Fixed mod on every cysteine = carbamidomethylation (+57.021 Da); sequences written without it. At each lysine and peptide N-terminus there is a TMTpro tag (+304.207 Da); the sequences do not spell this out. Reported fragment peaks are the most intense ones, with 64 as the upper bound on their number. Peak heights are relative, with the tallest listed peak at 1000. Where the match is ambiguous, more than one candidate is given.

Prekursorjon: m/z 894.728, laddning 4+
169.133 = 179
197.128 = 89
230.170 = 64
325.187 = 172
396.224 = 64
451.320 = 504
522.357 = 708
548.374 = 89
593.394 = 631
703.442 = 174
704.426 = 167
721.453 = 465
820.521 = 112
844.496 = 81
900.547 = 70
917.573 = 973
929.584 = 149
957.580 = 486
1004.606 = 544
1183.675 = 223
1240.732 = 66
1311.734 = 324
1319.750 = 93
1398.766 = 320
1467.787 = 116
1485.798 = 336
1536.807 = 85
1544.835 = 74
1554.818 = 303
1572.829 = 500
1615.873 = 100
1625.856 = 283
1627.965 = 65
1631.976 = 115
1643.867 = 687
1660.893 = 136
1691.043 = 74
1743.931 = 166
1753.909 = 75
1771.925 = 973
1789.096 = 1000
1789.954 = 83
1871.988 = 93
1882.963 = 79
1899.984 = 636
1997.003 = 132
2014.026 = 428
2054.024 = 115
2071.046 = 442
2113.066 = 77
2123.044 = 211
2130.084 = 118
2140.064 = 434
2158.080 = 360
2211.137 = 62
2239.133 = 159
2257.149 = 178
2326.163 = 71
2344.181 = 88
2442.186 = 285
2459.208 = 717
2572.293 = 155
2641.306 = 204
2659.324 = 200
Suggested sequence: ARPSQLPEQSSSAQQNGSVSDISPVQAAK, firm
Mods: only the fixed ones; Intensity explained: 88%; Cleavages seen: 23 of 28; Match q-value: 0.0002; Precursor neutral mass: 3574.883 Da
Labelled peaks:
451.320	y1
522.357	y2
593.394	y3
721.453	y4
820.521	y5
917.573	y6
1004.606	y7
1319.750	y10
844.496	b5
957.580	b6
1183.675	b8
1311.734	b9
1398.766	b10
1485.798	b11
1572.829	b12
1643.867	b13
1771.925	b14
1899.984	b15
2014.026	b16
2071.046	b17
2158.080	b18
2257.149	b19
2344.181	b20
2459.208	b21
2572.293	b22
2659.324	b23
703.442	y4-H2O
704.426	y4-NH3
900.547	y6-NH3
1467.787	b11-H2O
1554.818	b12-H2O
1625.856	b13-H2O
1753.909	b14-H2O
1882.963	b15-NH3
1997.003	b16-NH3
2054.024	b17-NH3
2140.064	b18-H2O
2239.133	b19-H2O
2326.163	b20-H2O
2442.186	b21-NH3
2641.306	b23-H2O
929.584	a6
1544.835	a12
1615.873	a13
1743.931	a14
1871.988	a15
2130.084	a18
169.133	int PV-CO
197.128	int PV
325.187	int PVQ
396.224	int PVQA

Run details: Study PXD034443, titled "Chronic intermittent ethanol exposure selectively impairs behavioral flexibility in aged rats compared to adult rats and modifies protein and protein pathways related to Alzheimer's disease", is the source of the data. The sample is from Rattus norvegicus. Conditions of this sample: material: hippocampus; time: young adult (8 weeks old at start); tmt mix: ethanol gavage and water gavage rats; fraction: 23. Enzyme used for proteolysis: trypsin. For these measurements the instrument was Q Exactive HF.